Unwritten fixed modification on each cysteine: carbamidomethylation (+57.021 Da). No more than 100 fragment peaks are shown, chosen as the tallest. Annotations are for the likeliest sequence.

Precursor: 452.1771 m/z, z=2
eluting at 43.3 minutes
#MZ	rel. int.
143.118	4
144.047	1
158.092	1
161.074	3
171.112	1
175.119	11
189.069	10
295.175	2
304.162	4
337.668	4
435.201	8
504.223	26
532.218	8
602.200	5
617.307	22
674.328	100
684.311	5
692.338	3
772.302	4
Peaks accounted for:
143.118: int(GL-CO)
158.092: y1-NH3
161.074: a2
171.112: int(GL)
175.119: y1
189.069: b2
304.162: y2
337.668: y6-H3PO4²⁺
435.201: y3
504.223: y4-H3PO4
602.200: y4
617.307: y5-H3PO4
674.328: y6-H3PO4
772.302: y6
What it could be: {"MGLS[+79.9663]MER": "almost certain"}
Mods: phosphorylation on S4
Chemical formula: C32H59N10O14PS2
Monoisotopic mass: 902.3391 Da
Error: +0.6 ppm
Share of listed intensity explained: 91%
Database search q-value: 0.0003
Protein match: Heterogeneous nuclear ribonucleoprotein M (HNRNPM, P52272)

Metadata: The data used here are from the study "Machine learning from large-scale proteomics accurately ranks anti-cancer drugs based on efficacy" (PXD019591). The material is from Homo sapiens. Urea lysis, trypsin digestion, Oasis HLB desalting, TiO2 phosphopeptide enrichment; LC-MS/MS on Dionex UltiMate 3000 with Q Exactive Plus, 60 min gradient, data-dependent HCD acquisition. Sample details: material: cancer cell line. The digestion used trypsin. The measurements were made on Q Exactive Plus.